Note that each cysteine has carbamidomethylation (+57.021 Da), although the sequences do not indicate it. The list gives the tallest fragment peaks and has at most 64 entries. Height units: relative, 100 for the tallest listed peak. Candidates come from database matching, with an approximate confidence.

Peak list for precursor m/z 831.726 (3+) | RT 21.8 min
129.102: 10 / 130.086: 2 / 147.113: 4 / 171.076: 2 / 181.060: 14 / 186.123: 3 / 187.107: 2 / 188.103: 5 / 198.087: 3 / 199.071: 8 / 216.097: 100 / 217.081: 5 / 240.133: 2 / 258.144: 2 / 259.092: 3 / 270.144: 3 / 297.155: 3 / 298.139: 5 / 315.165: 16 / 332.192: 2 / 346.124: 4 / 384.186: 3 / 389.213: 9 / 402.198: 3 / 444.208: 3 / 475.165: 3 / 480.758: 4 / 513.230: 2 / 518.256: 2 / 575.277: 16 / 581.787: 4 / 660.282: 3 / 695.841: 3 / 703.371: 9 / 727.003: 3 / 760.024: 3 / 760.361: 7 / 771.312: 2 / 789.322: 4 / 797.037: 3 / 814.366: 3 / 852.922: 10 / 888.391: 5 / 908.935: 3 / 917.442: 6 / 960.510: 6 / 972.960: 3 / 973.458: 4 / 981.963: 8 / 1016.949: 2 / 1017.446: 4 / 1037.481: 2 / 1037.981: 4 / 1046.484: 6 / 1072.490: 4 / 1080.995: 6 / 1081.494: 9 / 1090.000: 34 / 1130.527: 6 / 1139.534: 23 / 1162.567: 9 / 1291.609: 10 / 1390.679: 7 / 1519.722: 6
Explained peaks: y1 = 147.113; y3 = 332.192; y4 = 389.213; y5 = 518.256; y6 = 575.277; y7 = 703.371; y9 = 960.510; y9^2+ = 480.758; y11 = 1162.567; y11^2+ = 581.787; y12 = 1291.609; y13 = 1390.679; y13^2+ = 695.841; y14 = 1519.722; y14^2+ = 760.361; y16^2+ = 852.922; y17^2+ = 917.442; y18^2+ = 981.963; y19^2+ = 1046.484; y20^2+ = 1090.000; y20^3+ = 727.003; y21^2+ = 1139.534; y21^3+ = 760.024; b2 = 216.097; b3 = 315.165; b4 = 402.198; b6 = 660.282; b7 = 789.322; b20^2+ = 1081.494; y1-18 = 129.102; y1-17 = 130.086; y2-17 = 258.144; y17-17^2+ = 908.935; y18-18^2+ = 972.960; y18-17^2+ = 973.458; y19-18^2+ = 1037.481; y19-17^2+ = 1037.981; y20-18^2+ = 1080.995; y21-18^2+ = 1130.527; b2-18 = 198.087; b2-17 = 199.071; b3-18 = 297.155; b3-17 = 298.139; b4-18 = 384.186; b5-18 = 513.230; b7-18 = 771.312; b20-18^2+ = 1072.490; a2 = 188.103; internal GK = 186.123; internal VS = 187.107; internal SE = 217.081; internal EE = 259.092; internal SEE = 346.124; internal QVSE = 444.208; internal SEEE = 475.165
Peptide: SQVSEEEGKEVESDKEKGEGGQK [confident, 99%]
PTMs: none
Monoisotopic mass: 2492.1514 Da
Protein: Protein 4.1 (EPB41, P11171)
Protein positions: 92-114
Organism: Homo sapiens
Precursor neutral mass: 2492.156 Da
Residues the ladder does not order: S1-Q2, G8-K9, S13-D14, K15-E16, G21-Q22

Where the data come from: Source organism: Homo sapiens. enzyme=trypsin. Fragmentation: HCD.